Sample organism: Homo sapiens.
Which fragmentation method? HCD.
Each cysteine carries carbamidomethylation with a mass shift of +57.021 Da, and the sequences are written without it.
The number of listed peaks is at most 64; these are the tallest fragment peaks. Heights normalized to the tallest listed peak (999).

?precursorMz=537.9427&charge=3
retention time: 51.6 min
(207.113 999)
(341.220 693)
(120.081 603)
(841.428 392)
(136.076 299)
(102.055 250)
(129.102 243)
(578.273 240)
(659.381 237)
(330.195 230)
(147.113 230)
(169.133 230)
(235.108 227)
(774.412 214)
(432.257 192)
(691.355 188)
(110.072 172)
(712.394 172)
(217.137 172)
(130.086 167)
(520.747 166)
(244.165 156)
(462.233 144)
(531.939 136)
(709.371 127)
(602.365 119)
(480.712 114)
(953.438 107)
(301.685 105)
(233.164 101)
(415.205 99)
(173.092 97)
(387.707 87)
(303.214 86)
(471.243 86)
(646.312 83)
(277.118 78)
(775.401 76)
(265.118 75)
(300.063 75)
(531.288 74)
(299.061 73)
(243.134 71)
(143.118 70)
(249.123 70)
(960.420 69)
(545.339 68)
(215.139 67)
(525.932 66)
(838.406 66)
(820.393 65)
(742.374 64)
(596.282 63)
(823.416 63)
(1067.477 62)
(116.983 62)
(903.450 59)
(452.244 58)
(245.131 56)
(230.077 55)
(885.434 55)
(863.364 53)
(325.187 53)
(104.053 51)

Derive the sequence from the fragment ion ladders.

The precursor at m/z 537.9427 with charge 3+ has a neutral mass of 1610.806 Da.

y series from the C-terminal end, starting value H2O + H+ (19.018):
y1 147.113: +128.095 = K
y2 303.214: +156.101 = R
y3 432.257: +129.043 = E
y4 545.339: +113.082 = L/I
y5 602.365: +57.026 = G
y6 659.381: +57.016 = G
y7 774.412: +115.031 = D
y8 903.450: +129.038 = E
Spacing between the final y ion and MH+: 708.36 = residues not identified by this step

b series, read from the N-terminus, beginning at a proton (1.007):
b2 277.118: +276.111 = a gap consistent with E + F
b4 596.282: +319.164 = a gap consistent with R + Y
b5 709.371: +113.089 = L/I
b6 838.406: +129.035 = E
b7 953.438: +115.032 = D
b? 1067.477: +114.039 = possibly N, or G + G

What the steps support is <276.111><319.164>LEDGGLERK; they leave the rest open. L is written for L/I.

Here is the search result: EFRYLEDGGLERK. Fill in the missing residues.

The gap of 276.111 is EF, calculated 276.111.
The gap of 319.164 is RY, calculated 319.164.
Peptide mass: 1610.805 Da (calculated).

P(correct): 99%
Identified fragments: a(1) at 102.055 | immonium F at 120.081 | y(1)-H2O at 129.102 | y(1)-NH3 at 130.086 | immonium Y at 136.076 | y(1) at 147.113 | int(LE-CO) at 215.139 | int(DGG) at 230.077 | int(LE) at 243.134 | a(2) at 249.123 | b(2) at 277.118 | y(5)++ at 301.685 | y(2) at 303.214 | y(6)++ at 330.195 | y(7)++ at 387.707 | b(3)-H2O at 415.205 | y(3) at 432.257 | parent-H2O+++ at 531.939 | y(4) at 545.339 | b(4)-H2O at 578.273 | b(4) at 596.282 | y(5) at 602.365 | y(6) at 659.381 | b(5)-H2O at 691.355 | b(5) at 709.371 | y(7) at 774.412 | b(6)-H2O at 820.393 | b(6) at 838.406 | y(8)-H2O at 885.434 | y(8) at 903.450 | b(7) at 953.438 | b(9) at 1067.477